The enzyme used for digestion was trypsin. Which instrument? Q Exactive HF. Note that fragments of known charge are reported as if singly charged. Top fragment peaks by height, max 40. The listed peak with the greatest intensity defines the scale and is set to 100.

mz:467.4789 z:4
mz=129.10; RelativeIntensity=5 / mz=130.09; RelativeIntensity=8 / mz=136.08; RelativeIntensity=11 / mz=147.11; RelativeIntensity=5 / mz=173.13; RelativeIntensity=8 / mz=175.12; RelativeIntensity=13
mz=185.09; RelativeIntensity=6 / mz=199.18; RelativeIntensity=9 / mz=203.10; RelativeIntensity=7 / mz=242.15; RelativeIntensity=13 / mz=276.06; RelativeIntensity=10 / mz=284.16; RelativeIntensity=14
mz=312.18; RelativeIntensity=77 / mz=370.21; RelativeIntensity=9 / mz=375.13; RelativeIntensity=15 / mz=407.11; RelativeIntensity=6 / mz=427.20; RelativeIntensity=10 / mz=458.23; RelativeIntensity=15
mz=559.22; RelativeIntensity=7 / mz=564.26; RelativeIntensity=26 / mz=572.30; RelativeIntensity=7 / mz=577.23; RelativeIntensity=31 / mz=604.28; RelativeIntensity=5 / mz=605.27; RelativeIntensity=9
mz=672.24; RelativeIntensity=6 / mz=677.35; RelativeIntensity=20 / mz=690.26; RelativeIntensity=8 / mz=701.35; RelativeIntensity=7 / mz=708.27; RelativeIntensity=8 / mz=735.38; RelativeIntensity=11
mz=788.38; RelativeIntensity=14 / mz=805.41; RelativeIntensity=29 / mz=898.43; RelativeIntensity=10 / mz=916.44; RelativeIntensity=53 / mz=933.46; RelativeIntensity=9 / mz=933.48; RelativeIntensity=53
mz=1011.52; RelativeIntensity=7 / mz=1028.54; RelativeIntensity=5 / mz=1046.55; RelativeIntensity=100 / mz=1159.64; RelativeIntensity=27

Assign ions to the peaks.
175.12 → y1
312.18 → y2
427.20 → y3
564.26 → y4
677.35 → y5
805.41 → y6
933.46 → y7
1046.55 → y8
1159.64 → y9
203.10 → b2
577.23 → b5
708.27 → b6
788.38 → y6-17
458.23 → y7-18^2
1028.54 → y8-18
185.09 → b2-18
284.16 → b3-18
559.22 → b5-18
690.26 → b6-18
242.15 → IQ internal
276.06 → C[Carbamidomethyl]D internal
370.21 → IQQ internal
375.13 → VC[Carbamidomethyl]D internal
407.11 → C[Carbamidomethyl]DM internal

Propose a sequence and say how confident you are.
TTVC[Carbamidomethyl]DMIIQQLHDHR
Est. probability: 99%

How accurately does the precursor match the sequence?
m/z (calc) = 467.4792; error = -0.6 ppm.

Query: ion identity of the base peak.
That peak, m/z 1046.55, is y8: the last 8 residues (IQQLHDHR), charge 1+.

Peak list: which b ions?
b2, b5 and b6.